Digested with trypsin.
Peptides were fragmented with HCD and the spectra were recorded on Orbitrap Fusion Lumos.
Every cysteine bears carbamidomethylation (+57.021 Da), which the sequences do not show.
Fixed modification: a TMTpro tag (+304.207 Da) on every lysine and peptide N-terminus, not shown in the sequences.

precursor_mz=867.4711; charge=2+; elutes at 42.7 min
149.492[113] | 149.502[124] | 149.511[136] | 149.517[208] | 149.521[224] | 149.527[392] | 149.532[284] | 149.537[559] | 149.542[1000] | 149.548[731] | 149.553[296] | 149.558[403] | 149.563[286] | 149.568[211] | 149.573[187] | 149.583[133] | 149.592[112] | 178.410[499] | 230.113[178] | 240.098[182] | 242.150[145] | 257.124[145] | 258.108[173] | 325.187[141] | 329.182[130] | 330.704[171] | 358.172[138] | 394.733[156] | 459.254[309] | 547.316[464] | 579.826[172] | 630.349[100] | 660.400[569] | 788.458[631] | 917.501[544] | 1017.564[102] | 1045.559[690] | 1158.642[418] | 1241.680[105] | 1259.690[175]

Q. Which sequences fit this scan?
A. GGQLQEQLTQQLS [99%]

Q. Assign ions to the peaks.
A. 329.18 [y3-H2O] | 358.17 [int TQQ] | 547.32 [b3] | 660.40 [b4] | 788.46 [b5] | 917.50 [b6] | 1017.56 [a7] | 1045.56 [b7] | 1158.64 [b8] | 1241.68 [b9-H2O] | 1259.69 [b9]